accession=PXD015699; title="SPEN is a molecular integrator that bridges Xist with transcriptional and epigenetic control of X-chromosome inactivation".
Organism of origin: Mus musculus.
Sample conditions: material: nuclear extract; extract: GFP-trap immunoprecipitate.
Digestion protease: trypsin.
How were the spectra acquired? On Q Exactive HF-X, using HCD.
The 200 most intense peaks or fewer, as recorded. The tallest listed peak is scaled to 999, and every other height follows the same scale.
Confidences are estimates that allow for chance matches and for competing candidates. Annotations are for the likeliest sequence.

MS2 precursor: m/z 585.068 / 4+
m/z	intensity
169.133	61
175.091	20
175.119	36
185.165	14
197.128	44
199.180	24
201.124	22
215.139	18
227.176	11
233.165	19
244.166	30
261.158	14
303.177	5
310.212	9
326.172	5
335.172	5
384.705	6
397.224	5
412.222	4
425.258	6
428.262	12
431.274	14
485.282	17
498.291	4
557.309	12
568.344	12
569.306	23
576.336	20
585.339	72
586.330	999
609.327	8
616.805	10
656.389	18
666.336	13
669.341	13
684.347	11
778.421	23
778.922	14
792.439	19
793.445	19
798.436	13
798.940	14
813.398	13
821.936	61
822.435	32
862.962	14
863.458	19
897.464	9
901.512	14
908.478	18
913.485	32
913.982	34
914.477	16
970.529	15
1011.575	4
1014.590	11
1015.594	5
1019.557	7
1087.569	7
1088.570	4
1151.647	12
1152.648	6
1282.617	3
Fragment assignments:
175.119  y1 +R
303.177  y2 +Q
431.274  y3 +K
901.512  y7
1014.590  y8 +L
1151.647  y9 +H
576.336  y9^2+
798.436  y13^2+
862.962  y14^2+ +E
913.485  y15^2+ +T
609.327  y15^3+
1019.557  y17^2+ +VI
897.464  b16^2+
175.091  a2
310.212  internal PVI
669.341  internal PVITEE
798.940  y13^2+ iso1
863.458  y14^2+ iso1
913.982  y15^2+ iso1
914.477  y15^2+ iso2
1015.594  y8 iso1
1152.648  y9 iso1
Matches:
1. MAPVITEETTLHLEDIIKQR - very strong
Calculated mass: 2336.2410 Da | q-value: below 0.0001 | Protein: U3 small nucleolar ribonucleoprotein protein MPP10 (Mphosph10, Q810V0) | Protein positions: 414-433 | Observed mass: 2336.243 Da